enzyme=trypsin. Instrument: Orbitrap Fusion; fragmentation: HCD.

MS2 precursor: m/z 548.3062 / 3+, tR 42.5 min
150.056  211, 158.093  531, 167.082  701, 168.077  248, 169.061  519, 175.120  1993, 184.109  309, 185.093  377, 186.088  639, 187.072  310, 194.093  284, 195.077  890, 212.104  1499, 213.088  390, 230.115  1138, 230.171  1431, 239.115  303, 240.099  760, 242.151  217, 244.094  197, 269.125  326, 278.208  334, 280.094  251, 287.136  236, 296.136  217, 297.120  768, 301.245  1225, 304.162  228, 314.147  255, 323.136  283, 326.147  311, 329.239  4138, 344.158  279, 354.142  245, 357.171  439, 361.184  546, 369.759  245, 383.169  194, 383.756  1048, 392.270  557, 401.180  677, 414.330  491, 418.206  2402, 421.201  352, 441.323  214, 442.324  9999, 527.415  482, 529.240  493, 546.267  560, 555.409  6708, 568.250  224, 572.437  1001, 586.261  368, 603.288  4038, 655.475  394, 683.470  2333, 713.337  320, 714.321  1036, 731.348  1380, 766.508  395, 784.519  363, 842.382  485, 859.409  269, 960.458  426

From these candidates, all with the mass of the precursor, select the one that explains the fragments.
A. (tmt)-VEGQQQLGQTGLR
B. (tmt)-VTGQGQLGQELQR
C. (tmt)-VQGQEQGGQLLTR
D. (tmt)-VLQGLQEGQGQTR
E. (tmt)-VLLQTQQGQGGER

Result: E, (tmt)-VLLQTQQGQGGER.

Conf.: 0.99
Annotated peaks: 158.09 y1-NH3; 169.06 internal GE-H2O; 175.12 y1; 186.09 internal QG; 187.07 internal GE; 212.10 internal QT-H2O; 230.12 internal QT; 230.17 whole tag; 242.15 internal LQ; 244.09 internal GGE; 287.14 y2-NH3; 301.25 a1; 304.16 y2; 314.15 internal QQG; 329.24 b1; 344.16 y3-NH3; 357.17 y7-H2O 2+; 361.18 y3; 401.18 y4-NH3; 414.33 a2; 418.21 y4; 421.20 y8-H2O 2+; 442.32 b2; 527.42 a3; 529.24 y5-NH3; 546.27 y5; 555.41 b3; 586.26 y6-NH3; 603.29 y6; 655.48 a4; 683.47 b4; 713.34 y7-H2O; 714.32 y7-NH3; 731.35 y7; 766.51 b5-H2O; 784.52 b5; 842.38 y8-NH3; 859.41 y8; 960.46 y9